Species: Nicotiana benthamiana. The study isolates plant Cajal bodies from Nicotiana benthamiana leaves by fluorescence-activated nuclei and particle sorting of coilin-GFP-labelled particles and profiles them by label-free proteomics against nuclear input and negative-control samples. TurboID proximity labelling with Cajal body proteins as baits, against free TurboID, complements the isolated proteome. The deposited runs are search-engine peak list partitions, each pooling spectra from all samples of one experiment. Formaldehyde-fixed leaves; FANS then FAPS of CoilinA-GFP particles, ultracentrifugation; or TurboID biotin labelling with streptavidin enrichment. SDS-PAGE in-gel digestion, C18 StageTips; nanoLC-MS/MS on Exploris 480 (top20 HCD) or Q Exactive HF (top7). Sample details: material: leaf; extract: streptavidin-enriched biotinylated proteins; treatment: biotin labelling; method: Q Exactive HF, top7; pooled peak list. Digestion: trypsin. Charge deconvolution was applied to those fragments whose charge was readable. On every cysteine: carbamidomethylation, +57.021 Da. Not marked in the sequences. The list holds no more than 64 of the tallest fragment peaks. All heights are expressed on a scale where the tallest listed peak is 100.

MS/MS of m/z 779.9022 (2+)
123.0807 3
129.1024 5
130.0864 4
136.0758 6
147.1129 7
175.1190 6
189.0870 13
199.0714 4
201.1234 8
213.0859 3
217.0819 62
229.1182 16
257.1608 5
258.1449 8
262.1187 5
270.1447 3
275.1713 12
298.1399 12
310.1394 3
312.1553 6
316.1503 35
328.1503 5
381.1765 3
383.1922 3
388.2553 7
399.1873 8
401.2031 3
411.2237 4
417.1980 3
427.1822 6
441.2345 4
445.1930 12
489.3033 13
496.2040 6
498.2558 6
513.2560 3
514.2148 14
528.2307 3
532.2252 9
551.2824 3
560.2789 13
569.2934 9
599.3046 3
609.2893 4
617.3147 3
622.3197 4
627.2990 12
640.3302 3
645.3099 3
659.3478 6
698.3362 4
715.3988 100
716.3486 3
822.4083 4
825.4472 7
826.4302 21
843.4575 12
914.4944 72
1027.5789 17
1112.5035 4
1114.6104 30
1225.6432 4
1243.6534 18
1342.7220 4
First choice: SEVESIAQPETIQK (almost certain)
Mods: none
Chemical formula: C66H111N17O26
Share of listed intensity explained: 84%
Backbone bonds with an ion: 11 of 13
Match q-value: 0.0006
Annotation:
* 129.1024 = y1-H2O
* 130.0864 = y1-NH3
* 147.1129 = y1
* 189.0870 = a2
* 199.0714 = b2-H2O
* 201.1234 = internal-SI
* 217.0819 = b2
* 229.1182 = internal-EV
* 257.1608 = y2-H2O
* 258.1449 = y2-NH3
* 275.1713 = y2
* 298.1399 = b3-H2O
* 310.1394 = internal-PET-H2O
* 316.1503 = b3
* 328.1503 = internal-PET
* 388.2553 = y3
* 401.2031 = internal-ESIA
* 417.1980 = a4
* 427.1822 = b4-H2O
* 441.2345 = internal-PETI
* 445.1930 = b4
* 489.3033 = y4
* 514.2148 = b5-H2O
* 532.2252 = b5
* 569.2934 = internal-PETIQ
* 617.3147 = a6
* 627.2990 = b6-H2O
* 645.3099 = b6
* 698.3362 = b7-H2O
* 715.3988 = y6
* 716.3486 = b7
* 825.4472 = y7-H2O
* 826.4302 = y7-NH3
* 843.4575 = y7
* 914.4944 = y8
* 1027.5789 = y9
* 1114.6104 = y10
* 1225.6432 = y11-H2O
* 1243.6534 = y11
* 1342.7220 = y12